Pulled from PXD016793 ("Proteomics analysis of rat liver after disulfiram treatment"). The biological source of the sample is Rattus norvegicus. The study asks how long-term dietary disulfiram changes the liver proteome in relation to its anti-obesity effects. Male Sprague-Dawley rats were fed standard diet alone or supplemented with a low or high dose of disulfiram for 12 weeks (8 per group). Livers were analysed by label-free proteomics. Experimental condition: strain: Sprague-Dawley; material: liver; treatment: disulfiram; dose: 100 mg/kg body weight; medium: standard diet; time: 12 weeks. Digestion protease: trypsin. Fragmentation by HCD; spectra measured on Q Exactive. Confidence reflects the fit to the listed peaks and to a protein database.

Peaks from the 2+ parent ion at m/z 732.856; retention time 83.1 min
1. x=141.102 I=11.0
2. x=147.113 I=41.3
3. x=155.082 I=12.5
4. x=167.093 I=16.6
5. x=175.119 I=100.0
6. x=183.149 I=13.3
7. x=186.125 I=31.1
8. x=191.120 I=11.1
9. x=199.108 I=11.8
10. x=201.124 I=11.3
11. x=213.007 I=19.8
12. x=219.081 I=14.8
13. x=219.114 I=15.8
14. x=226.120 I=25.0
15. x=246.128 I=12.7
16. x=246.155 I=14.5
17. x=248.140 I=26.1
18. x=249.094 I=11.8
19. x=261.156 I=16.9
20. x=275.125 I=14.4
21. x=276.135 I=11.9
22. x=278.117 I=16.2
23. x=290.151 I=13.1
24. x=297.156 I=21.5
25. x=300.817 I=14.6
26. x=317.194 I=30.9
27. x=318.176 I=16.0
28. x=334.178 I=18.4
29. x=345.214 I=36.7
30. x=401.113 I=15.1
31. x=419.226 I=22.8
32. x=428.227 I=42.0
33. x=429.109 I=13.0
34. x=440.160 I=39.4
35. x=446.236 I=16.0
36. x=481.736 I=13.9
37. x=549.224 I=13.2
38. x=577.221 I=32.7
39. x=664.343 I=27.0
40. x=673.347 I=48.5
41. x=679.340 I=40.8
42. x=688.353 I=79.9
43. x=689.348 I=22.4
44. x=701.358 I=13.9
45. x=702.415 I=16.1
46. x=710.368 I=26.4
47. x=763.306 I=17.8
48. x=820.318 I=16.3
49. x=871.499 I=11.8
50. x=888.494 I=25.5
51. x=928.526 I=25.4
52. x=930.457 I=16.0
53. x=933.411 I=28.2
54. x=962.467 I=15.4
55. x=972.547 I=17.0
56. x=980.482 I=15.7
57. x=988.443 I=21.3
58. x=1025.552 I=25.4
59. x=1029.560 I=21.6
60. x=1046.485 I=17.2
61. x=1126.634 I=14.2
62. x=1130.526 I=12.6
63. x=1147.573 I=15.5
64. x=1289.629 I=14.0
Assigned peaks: y1 +K (147.113) | y2 +N (261.156) | y3 +G (318.176) | y4 +T (419.226) | y7 +GLI (702.415) | y8 +W (888.494) | y9 +H (1025.552) | b3 +[+42.0106]-MEH (440.160) | b4 +H (577.221) | b5 +W (763.306) | b6 +G (820.318) | b7 +L (933.411) | b8 +I (1046.485) | a4 (549.224)
Possible sequences:
  [+42.0106]-MEHHWGLITGNK 99%
Theoretical neutral mass: 1463.6980 Da
Bond coverage: 9 of 11
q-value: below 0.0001
Neutral mass: 1463.697 Da
Order taken from the database: M1-H3